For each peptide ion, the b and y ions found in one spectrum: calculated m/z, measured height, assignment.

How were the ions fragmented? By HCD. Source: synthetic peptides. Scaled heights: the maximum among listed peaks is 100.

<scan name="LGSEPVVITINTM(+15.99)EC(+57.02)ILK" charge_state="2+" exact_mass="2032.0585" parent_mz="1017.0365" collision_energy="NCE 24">
<Mz>147.113 171.113 258.145 260.197 373.281 387.187 484.240 533.312 569.286 583.309 662.354 682.377 725.886 795.461 809.390 823.946 888.468 896.509 910.437 931.984 960.494 1009.593 1024.480 1123.636 1137.564 1224.683 1238.612 1351.696 1450.764 1500.761 1549.833 1646.886 1773.876</Mz>
<relInt>6 3 5 9 4 24 4 7 5 29 4 45 1 35 4 58 4 9 10 2 7 3 51 2 24 1 100 75 34 2 6 27 2</relInt>
<label>"y1" "b2" "b3" "y2" "y3" "b4" "b5" "y4" "y9^2" "b6" "y5" "b7" "y12^2" "b8" "y6" "y14^2" "y15^2" "b9" "y7" "y16^2" "y17^2" "b10" "y8" "b11" "y9" "b12" "y10" "y11" "y12" "b14" "y13" "y14" "b16"</label>
</scan>

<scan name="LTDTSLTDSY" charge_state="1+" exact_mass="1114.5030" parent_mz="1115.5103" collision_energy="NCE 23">
<Mz>215.139 269.113 330.166 384.140 431.214 485.188 518.246 598.272 631.330 685.304 732.377 786.352 847.404 901.379 934.436 1002.426</Mz>
<relInt>3 4 6 4 18 14 53 33 97 28 57 15 100 12 76 3</relInt>
<label>"b2" "y2" "b3" "y3" "b4" "y4" "b5" "y5" "b6" "y6" "b7" "y7" "b8" "y8" "b9" "y9"</label>
</scan>

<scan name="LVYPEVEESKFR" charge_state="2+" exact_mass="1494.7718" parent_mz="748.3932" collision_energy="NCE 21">
<Mz>213.160 376.223 537.314 560.785 642.317 666.357 691.851 701.387 795.400 894.468 1023.511 1120.563 1283.627</Mz>
<relInt>19 13 1 70 100 1 4 2 5 3 2 41 9</relInt>
<label>"b2" "b3" "y4" "y9^2" "y10^2" "y5" "y11^2" "b6" "y6" "y7" "y8" "y9" "y10"</label>
</scan>

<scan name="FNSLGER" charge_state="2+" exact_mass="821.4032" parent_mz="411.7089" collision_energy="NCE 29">
<Mz>175.119 262.119 304.162 349.151 361.183 474.267 561.299 675.342</Mz>
<relInt>18 23 2 6 64 23 100 49</relInt>
<label>"y1" "b2" "y2" "b3" "y3" "y4" "y5" "y6"</label>
</scan>

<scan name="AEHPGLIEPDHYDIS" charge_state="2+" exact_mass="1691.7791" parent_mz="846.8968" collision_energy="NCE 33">
<Mz>110.071 201.087 219.134 338.146 435.199 492.220 598.788 605.304 634.283 678.328 680.320 718.388 737.833 746.857 794.376 846.363 847.431 975.405 1059.510 1088.490 1196.569 1258.595 1355.648</Mz>
<relInt>92 2 3 100 2 5 17 10 10 2 5 10 44 3 4 14 19 4 14 2 3 3 21</relInt>
<label>"imm. H" "b2" "y2" "b3" "b4" "b5" "b11^2" "b6" "y5" "y12^2" "b12^2" "b7" "b13^2" "y13^2" "b14^2" "y7" "b8" "y8" "b10" "y9" "b11" "y11" "y12"</label>
</scan>